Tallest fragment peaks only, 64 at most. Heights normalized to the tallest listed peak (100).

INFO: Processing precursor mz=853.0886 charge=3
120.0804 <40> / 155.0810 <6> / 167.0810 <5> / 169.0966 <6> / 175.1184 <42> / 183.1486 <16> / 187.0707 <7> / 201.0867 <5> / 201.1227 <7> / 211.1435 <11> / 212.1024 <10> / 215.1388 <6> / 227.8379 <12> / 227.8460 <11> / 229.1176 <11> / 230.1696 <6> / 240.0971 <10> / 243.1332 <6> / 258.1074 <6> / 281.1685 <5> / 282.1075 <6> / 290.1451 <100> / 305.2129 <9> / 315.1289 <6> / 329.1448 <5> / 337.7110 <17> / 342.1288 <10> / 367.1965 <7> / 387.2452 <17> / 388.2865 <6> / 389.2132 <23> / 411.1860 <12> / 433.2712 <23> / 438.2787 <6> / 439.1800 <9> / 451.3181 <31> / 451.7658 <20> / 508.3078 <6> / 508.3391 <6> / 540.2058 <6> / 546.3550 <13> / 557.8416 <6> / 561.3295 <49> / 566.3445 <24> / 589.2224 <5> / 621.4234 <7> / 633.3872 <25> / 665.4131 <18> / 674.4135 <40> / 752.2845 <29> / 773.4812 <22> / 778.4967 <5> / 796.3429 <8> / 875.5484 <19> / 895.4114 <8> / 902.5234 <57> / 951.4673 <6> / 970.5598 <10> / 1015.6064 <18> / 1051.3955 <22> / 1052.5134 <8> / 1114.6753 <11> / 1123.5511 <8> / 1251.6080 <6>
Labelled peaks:
  120.0804 F immonium
  212.1024 int(PGG)
  305.2129 cleaved tag
  433.2712 b2
  438.2787 y5²⁺
  451.3181 y1
  546.3550 b3
  566.3445 y2
  589.2224 int(PGGFDD)
  633.3872 b4
  665.4131 y3
  778.4967 y4
  875.5484 y5
Assignment: (tmtpro)-GALSPGGFDDS(ph)T(ph)LPLVDK(tmtpro)
Confidence in the match: favoured, 65%
Also possible: (tmtpro)-GALS(ph)PGGFDDS(ph)TLPLVDK(tmtpro) (outside chance, 15%); (tmtpro)-GALS(ph)PGGFDDST(ph)LPLVDK(tmtpro) (outside chance, 5%)
Species: Homo sapiens

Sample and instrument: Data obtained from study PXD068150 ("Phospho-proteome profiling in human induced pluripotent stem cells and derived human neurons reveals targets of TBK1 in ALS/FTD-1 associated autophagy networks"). Sampled organism(s): Homo sapiens. Digest: trypsin. Ions fragmented via HCD.